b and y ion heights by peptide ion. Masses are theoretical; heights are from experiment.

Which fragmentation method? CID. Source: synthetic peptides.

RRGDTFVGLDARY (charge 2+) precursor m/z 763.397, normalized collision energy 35
```text
313.210, 16 <b2>
338.182, 1 <y2>
367.191, 1 <b6^2>
370.231, 2 <b3>
397.214, 1 <y7^2>
409.219, 85 <y3>
416.725, 1 <b7^2>
445.236, 1 <b8^2>
485.258, 14 <b4>
521.272, 1 <y9^2>
524.246, 2 <y4>
559.291, 22 <b10^2>
586.306, 2 <b5>
594.810, 4 <b11^2>
637.330, 2 <y5>
672.860, 100 <b12^2>
685.347, 33 <y12^2>
694.352, 2 <y6>
733.374, 28 <b6>
793.420, 1 <y7>
832.442, 2 <b7>
889.464, 1 <b8>
940.489, 3 <y8>
1002.548, 4 <b9>
1041.536, 42 <y9>
1117.575, 65 <b10>
1156.563, 5 <y10>
1188.612, 2 <b11>
1213.585, 10 <y11>
1369.686, 1 <y12>
```

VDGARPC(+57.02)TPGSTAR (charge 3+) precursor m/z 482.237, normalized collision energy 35
```text
175.119, 1 <y1>
215.103, 11 <b2>
217.622, 1 <y4^2>
246.132, 1 <y5^2>
246.156, 1 <y2>
250.135, 1 <b5^2>
272.124, 1 <b3>
294.659, 40 <y6^2>
298.661, 1 <b6^2>
343.161, 1 <b4>
345.182, 2 <y7^2>
347.204, 1 <y3>
378.677, 1 <b7^2>
425.198, 1 <y8^2>
429.200, 22 <b8^2>
434.236, 3 <y4>
473.724, 7 <y9^2>
491.257, 6 <y5>
499.262, 2 <b5>
549.753, 1 <b11^2>
551.775, 7 <y10^2>
587.293, 3 <y11^2>
588.310, 31 <y6>
596.315, 1 <b6>
600.277, 1 <b12^2>
615.804, 100 <y12^2>
635.796, 1 <b13^2>
673.318, 45 <y13^2>
689.358, 1 <y7>
756.346, 1 <b7>
857.393, 8 <b8>
946.441, 1 <y9>
1011.468, 1 <b10>
```

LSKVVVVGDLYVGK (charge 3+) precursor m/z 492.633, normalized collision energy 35
```text
147.113, 1 <y1>
201.123, 3 <b2>
204.134, 7 <y2>
264.181, 2 <b5^2>
290.179, 4 <y5^2>
303.203, 10 <y3>
313.715, 18 <b6^2>
329.218, 2 <b3>
347.692, 2 <y6^2>
363.250, 52 <b7^2>
376.203, 27 <y7^2>
391.760, 13 <b8^2>
425.737, 81 <y8^2>
428.287, 6 <b4>
449.274, 18 <b9^2>
466.266, 35 <y4>
475.271, 24 <y9^2>
505.816, 6 <b10^2>
527.355, 17 <b5>
574.340, 3 <y11^2>
579.350, 16 <y5>
587.348, 11 <b11^2>
626.424, 78 <b6>
636.882, 11 <b12^2>
638.387, 8 <y12^2>
665.392, 2 <b13^2>
681.903, 8 <y13^2>
694.377, 29 <y6>
725.492, 22 <b7>
751.398, 100 <y7>
782.513, 2 <b8>
850.467, 16 <y8>
897.540, 8 <b9>
949.535, 1 <y9>
1010.624, 1 <b10>
1147.672, 1 <y11>
1173.688, 1 <b11>
```

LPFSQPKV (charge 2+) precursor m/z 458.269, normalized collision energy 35
```text
211.144, 8 <b2>
236.150, 1 <y4^2>
246.181, 2 <y2>
279.666, 1 <y5^2>
343.234, 5 <y3>
353.200, 6 <y6^2>
358.213, 2 <b3>
401.727, 100 <y7^2>
445.245, 1 <b4>
471.293, 1 <y4>
558.325, 6 <y5>
573.303, 3 <b5>
670.356, 4 <b6>
705.393, 17 <y6>
798.451, 5 <b7>
802.446, 9 <y7>
```